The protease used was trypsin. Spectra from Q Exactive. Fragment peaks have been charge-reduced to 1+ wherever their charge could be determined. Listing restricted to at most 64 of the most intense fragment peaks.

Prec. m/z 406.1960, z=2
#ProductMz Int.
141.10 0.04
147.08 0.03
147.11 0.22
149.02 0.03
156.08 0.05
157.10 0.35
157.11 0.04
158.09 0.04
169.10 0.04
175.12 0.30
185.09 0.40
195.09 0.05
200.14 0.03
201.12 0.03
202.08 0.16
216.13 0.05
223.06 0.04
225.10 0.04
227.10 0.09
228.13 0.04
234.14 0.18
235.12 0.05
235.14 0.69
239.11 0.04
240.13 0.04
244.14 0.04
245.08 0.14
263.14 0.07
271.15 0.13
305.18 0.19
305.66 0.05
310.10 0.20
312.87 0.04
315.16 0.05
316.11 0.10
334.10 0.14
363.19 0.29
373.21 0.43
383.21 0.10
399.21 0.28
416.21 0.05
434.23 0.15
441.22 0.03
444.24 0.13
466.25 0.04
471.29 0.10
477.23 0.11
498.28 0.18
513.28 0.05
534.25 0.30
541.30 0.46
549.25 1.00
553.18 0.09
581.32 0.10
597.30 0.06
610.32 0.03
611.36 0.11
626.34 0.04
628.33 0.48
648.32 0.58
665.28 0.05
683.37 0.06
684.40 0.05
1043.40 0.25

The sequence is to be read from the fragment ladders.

Precursor m/z 406.1960 at 2+ works out to 810.377 Da neutral mass.

In the y series, reading runs from the C-terminus and begins at water plus a proton (19.018):
y1 147.11: +128.09 = K
y2 234.14: +87.03 = S
y3 305.18: +71.04 = A
y4 434.23: +129.05 = E
y5 549.25: +115.02 = D
y6 648.32: +99.07 = V
MH+ - last y ion: 163.06 = Y

Take a proton (1.007) as the start and read the b series from the N-terminus:
b2 263.14: +262.13 = perhaps V + Y (order unknown)
b(n) 665.28: +402.14 = a stretch that the mass alone does not identify
Spacing between the final b ion and MH+ minus water: 128.09 = K

Peptide matched to the spectrum: YVDEASK, computed mass 810.376 Da.

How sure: very strong
Marked peaks:
- y1, 147.11
- y2-H2O, 216.13
- y2, 234.14
- a2, 235.14
- b2, 263.14
- y3, 305.18
- DEA internal, 316.11
- y4-H2O, 416.21
- y4, 434.23
- y5, 549.25
- y6, 648.32
- b6, 665.28